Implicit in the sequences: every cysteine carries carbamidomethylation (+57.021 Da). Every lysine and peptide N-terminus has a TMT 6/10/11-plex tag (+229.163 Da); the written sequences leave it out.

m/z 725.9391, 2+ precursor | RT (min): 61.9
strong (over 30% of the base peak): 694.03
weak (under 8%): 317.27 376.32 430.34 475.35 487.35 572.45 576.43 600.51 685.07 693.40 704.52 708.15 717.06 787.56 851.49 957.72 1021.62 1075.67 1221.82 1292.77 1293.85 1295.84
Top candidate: SLGIM(ox)QTVK
Match confidence: fairly high, 90%
Elemental formula: C58[13C]8H117N13[15N]2O18S
Theoretical neutral mass: 1449.8631 Da
Share of listed intensity explained: 13%
Bonds covered: 7 of 8
Species: Homo sapiens
Ions assigned: 376.32 y1; 475.35 y2; 576.43 y3; 317.27 b1; 430.34 b2; 487.35 b3; 600.51 b4; 1075.67 b8; 717.06 p-H2O^2

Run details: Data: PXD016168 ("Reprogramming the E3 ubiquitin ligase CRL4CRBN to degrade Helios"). The origin of the sample is Homo sapiens. Sample conditions: run type: fraction series; strain: Jurkat; material: cells; health: T-cell acute lymphoblastic leukemia cell line; time: 4 hours; tmt channels: vehicle (DMSO) x3, ALV1 1 µM, ALV2 1 µM; fraction: 17. The proteins were cleaved with trypsin. The instrument in this experiment was Orbitrap Fusion Lumos; ions were fragmented by CID. Fragment masses are of low resolution, good to about 0.5 m/z.